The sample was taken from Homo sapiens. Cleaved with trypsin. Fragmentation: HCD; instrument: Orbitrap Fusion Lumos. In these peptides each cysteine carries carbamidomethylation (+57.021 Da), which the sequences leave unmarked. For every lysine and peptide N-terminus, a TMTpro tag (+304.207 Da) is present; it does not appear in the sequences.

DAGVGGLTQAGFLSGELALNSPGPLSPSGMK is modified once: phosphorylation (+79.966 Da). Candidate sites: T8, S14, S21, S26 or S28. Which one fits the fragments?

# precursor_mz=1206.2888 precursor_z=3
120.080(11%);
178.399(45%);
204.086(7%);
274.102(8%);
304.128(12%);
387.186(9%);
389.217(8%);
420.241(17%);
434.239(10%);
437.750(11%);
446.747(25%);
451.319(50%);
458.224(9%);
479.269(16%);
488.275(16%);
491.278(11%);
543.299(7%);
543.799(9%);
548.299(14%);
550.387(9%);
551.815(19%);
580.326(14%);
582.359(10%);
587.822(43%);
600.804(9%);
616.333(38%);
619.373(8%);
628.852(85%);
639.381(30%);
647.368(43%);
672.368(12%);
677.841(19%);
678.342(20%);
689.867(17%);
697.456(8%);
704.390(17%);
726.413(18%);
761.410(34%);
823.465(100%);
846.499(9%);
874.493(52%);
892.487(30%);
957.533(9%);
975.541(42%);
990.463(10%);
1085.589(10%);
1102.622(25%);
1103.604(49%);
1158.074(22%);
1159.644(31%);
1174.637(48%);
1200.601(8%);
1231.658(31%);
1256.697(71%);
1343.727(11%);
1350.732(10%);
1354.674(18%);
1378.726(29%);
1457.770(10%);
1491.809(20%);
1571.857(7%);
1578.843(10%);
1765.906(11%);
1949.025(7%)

The fragment evidence, y4 at 726.413 and y5 at 823.465, agrees with S26 but not with S28. Ion(s) y10++ at 677.841, y6 at 990.463 and y10 at 1354.674: match for S26, no match for S21. Modification at S26 explains y10++ at 677.841, y10 at 1354.674 and b14 at 1578.843; modification at S14 does not. The site is S26: DAGVGGLTQAGFLSGELALNSPGPLS[+79.9663]PSGMK.

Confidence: 0.99
Fragment matches: 120.080 = F immonium, 274.102 = int. SGE, 387.186 = int. LSGE, 389.217 = int. AGFL, 420.241 = b1, 446.747 = y6-H3PO4++, 451.319 = y1, 491.278 = b2, 548.299 = b3, 551.815 = y8-H3PO4++, 580.326 = y9-H3PO4++, 582.359 = y2, 600.804 = y8++, 619.373 = a4, 628.852 = y10-H3PO4++, 639.381 = y3, 647.368 = b4, 672.368 = y11-H3PO4++, 677.841 = y10++, 678.342 = y10++ isotope, 704.390 = b5, 726.413 = y4, 761.410 = b6, 823.465 = y5, 846.499 = a7, 874.493 = b7, 892.487 = y6-H3PO4, 957.533 = b8-H2O, 975.541 = b8, 990.463 = y6, 1085.589 = b9-H2O, 1102.622 = y8-H3PO4, 1103.604 = b9, 1159.644 = y9-H3PO4, 1174.637 = b10, 1200.601 = y8, 1231.658 = b11, 1256.697 = y10-H3PO4, 1343.727 = y11-H3PO4, 1350.732 = a12, 1354.674 = y10, 1378.726 = b12, 1457.770 = y12-H3PO4, 1491.809 = b13, 1578.843 = b14, 1949.025 = b18